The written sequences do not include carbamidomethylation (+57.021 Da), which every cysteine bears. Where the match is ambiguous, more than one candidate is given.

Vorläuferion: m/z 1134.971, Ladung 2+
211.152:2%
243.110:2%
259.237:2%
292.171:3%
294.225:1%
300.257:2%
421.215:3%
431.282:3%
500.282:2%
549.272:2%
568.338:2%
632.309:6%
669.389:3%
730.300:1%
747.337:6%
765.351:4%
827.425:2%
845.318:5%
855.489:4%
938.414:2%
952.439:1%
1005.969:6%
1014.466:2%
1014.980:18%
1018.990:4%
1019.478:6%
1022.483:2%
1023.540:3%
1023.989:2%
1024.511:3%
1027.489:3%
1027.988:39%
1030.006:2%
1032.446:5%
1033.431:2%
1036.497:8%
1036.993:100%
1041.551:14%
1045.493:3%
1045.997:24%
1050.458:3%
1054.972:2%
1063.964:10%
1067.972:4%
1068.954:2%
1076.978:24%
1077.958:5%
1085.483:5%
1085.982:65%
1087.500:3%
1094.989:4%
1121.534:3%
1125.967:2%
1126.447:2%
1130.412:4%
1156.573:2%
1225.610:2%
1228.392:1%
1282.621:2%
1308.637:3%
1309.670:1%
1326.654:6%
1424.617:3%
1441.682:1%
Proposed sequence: R(+6)EEQT(ph)DTS(ph)DGESVTHHIR(+6)
Confidence: 0.80
Also possible: R(+6)EEQT(ph)DT(ph)SDGESVTHHIR(+6) (confidence 0.15)
The doubt is over which residue is modified.
Protein: Guanine nucleotide-binding protein-like 1 (GNL1, P36915); Organism: Homo sapiens
Matched peaks, taking the likeliest candidate: 1085.982 [prec-H3PO4^2], 1041.551 [y9], 1326.654 [y12-H3PO4], 747.337 [b6-H3PO4], 632.309 [b5-H3PO4], 845.318 [b6], 855.489 [y7], 1130.412 [b9-H3PO4], 1023.540 [y9-H2O], 1424.617 [y12], 292.171 [b2], 669.389 [y5], 431.282 [y3], 1024.511 [y9-NH3], 421.215 [b3], 1156.573 [y10], 549.272 [b4], 568.338 [y4], 1125.967 [prec-H2O^2], 1126.447 [prec-NH3^2], 1225.610 [y11-H3PO4], 294.225 [y2], 1441.682 [y13-H3PO4], 730.300 [b5], 1228.392 [b9]

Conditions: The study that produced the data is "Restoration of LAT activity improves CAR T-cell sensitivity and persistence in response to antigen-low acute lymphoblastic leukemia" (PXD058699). Source organism: Homo sapiens. The sample: strain: Jurkat (CD22BBz CAR clone) co-incubated with NALM6; material: cells; time: 15 min co-incubation; extract: phosphopeptides (TiO2 and Fe-NTA enrichment); fraction: high pH fraction 5. Cleaved with trypsin. Which instrument and fragmentation? Q Exactive HF-X and HCD.